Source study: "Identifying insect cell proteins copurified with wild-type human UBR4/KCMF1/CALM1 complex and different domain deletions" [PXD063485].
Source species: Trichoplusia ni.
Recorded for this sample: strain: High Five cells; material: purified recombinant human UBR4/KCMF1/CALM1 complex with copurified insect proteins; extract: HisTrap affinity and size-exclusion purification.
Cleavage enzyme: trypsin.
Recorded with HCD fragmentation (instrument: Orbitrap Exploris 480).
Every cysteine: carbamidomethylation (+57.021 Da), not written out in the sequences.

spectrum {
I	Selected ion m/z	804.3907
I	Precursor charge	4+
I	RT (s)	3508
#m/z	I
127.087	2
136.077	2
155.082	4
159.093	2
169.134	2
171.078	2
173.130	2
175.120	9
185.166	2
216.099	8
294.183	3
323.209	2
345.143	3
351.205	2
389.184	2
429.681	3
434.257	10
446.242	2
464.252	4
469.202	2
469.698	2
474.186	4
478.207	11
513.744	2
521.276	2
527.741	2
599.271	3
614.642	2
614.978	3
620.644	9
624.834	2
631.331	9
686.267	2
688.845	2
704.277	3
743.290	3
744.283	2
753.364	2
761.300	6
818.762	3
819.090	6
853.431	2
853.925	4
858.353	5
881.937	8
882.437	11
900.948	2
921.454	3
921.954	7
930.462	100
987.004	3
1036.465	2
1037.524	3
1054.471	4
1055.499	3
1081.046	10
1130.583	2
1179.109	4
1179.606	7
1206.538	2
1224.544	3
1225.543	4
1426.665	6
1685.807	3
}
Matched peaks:
* 175.120 = y1
* 434.257 = y3
* 631.331 = y9^2
* 688.845 = y10^2
* 753.364 = y11^2
* 853.431 = y13^2
* 881.937 = y14^2
* 930.462 = y15^2
* 620.644 = y15^3
* 987.004 = y16^2
* 1037.524 = y17^2
* 1081.046 = y18^2
* 1130.583 = y19^2
* 1179.109 = y20^2
* 818.762 = y21^3
* 216.099 = b2
* 345.143 = b3
* 474.186 = b4
* 704.277 = b6
* 761.300 = b7
* 858.353 = b8
* 1054.471 = b10
* 921.454 = y15-H2O^2
* 921.954 = y15-NH3^2
* 686.267 = b6-H2O
* 743.290 = b7-H2O
* 1036.465 = b10-H2O
* 1224.544 = b12-H2O
* 127.087 = int(GP-CO)
* 155.082 = int(GP)
* 294.183 = int(PPV)
* 351.205 = int(GPPV)
* 599.271 = int(PGTVED)
* 159.093 = Imm-W
* 819.090 = y21^3 iso1
* 853.925 = y13^2 iso1
* 882.437 = y14^2 iso1
* 1179.606 = y20^2 iso1
* 1225.543 = b12-H2O iso1
Putative peptide: TNEETEGPPVSTIPGTVEDWLREQDMKR, near certain
Modified residues: none; Formula: C136H216N38O50S; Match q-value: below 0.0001; Neutral mass: 3213.534 Da; Order not shown by the fragments: T1-N2, T5-E6, T16-V17, W20-D25, M26-K27